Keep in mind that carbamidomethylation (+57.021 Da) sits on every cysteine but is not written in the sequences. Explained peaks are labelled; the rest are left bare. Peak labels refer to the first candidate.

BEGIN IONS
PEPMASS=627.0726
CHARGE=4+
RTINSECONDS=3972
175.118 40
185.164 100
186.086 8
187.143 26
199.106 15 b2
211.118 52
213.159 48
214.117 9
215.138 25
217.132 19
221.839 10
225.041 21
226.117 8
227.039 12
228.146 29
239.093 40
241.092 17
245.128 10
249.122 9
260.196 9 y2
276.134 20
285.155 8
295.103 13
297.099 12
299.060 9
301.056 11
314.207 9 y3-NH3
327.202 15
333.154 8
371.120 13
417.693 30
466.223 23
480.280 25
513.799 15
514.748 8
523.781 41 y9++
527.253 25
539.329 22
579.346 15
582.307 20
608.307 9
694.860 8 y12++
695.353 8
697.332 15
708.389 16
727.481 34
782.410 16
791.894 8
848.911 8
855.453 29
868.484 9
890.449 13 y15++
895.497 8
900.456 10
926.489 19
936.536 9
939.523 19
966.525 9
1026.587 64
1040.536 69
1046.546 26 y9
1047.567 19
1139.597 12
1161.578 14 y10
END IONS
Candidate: TPVGNKEPFFQVDPEFRGEALK [0.90]
Calculated monoisotopic mass: 2504.2700 Da
Matched intensity: 10%
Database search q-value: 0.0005
Protein's organism: Nitrospira moscoviensis
Probable second peptide in the scan: IVNAFEVGYLK [z=2] - 213.159: b2, 327.202: b3, 480.280: y4, 579.346: y5, 708.389: y6, 855.453: y7, 926.489: y8, 1040.536: y9, 1139.597: y10

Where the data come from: Sample origin: Nitrospira moscoviensis. Conditions of this sample: run type: fraction series; strain: M-1; genome: NZ_CP011801.1; material: cells; medium: NOB mineral salts medium with nitrite; setting: membrane bioreactor, steady state; extract: soluble protein fraction, high pH reversed-phase fractionated; fraction: high pH fraction 6. Cleaved with trypsin. Instrument of acquisition: Q Exactive.